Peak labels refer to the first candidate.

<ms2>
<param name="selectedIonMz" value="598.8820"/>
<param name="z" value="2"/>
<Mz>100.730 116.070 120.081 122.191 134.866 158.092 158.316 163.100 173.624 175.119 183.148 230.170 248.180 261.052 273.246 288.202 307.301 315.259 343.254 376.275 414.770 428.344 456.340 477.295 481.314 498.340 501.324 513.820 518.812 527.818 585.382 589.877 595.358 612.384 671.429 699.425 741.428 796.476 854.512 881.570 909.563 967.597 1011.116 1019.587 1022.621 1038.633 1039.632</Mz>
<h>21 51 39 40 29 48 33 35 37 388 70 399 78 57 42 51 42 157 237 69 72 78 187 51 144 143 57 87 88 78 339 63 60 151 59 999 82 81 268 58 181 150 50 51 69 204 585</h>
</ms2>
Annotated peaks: y(1)-NH3 158.092 | y(1) 175.119 | intact tag 230.170 | y(2) 288.202 | a(1) 315.259 | b(1) 343.254 | a(2) 428.344 | b(2) 456.340 | y(4)-NH3 481.314 | y(4) 498.340 | b(3) 585.382 | p-H2O++ 589.877 | y(5)-NH3 595.358 | y(5) 612.384 | a(4) 671.429 | b(4) 699.425 | y(6) 741.428 | b(5) 796.476 | y(7) 854.512 | a(6) 881.570 | b(6) 909.563
Best candidate: [TMT6plex]-LIENPLLR (prob. 99%)
Modifications: a TMT 6/10/11-plex tag on the N-terminus | Calculated monoisotopic mass: 1195.7491 Da | Precursor mass error: +0.2 ppm | Explained intensity: 66% | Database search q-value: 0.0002 | Measured neutral mass: 1195.749 Da | Order not shown by the fragments: none

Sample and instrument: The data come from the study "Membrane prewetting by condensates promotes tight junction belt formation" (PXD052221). Source organism: Canis lupus familiaris. Conditions of this sample: strain: MDCK-II. Proteins were digested with trypsin. Spectrometer: Orbitrap Fusion Lumos.